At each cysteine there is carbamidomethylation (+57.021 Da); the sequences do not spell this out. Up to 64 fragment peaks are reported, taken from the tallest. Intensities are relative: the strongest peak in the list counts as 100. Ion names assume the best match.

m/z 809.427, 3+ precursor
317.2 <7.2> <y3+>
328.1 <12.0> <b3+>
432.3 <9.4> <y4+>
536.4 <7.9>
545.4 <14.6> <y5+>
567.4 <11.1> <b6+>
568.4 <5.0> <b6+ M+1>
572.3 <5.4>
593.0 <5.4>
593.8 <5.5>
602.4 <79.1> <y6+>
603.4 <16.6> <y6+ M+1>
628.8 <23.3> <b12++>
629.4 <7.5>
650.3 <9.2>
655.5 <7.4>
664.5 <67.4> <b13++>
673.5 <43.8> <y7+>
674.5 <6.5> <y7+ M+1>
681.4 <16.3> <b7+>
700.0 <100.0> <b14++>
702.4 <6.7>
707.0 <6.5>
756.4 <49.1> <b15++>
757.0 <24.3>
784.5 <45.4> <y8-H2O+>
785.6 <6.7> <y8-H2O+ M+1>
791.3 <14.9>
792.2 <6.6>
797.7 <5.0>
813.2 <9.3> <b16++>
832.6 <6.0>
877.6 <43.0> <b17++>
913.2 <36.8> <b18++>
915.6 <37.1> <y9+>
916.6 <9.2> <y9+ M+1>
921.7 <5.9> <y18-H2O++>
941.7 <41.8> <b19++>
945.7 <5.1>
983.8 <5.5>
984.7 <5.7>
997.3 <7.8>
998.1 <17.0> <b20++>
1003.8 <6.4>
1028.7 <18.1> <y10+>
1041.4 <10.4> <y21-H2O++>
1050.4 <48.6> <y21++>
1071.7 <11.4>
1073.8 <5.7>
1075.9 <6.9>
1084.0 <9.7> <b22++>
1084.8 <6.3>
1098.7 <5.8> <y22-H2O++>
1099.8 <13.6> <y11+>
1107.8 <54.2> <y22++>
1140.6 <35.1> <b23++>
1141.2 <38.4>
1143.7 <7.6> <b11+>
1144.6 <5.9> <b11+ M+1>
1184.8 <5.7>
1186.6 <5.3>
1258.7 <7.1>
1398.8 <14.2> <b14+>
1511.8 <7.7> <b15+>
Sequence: (+26)-SVDPAANPYMALAAILEAGLDGIK
ID confidence: strong, 85%
Modifications: an acetaldehyde adduct on the N-terminus
Calculated monoisotopic mass: 2425.2563 Da
Explained intensity: 80%
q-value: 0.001
Neutral mass: 2425.259 Da
Residues the ladder does not order: S1-V2, P4-A6, P8-A11

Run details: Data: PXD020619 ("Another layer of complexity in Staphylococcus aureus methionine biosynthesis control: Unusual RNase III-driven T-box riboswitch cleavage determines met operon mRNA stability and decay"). The sample material stems from Staphylococcus aureus subsp. aureus str. Newman. Digestion enzyme: trypsin. Precursors were fragmented using CID. Expect fragment mass errors of up to 0.5 m/z.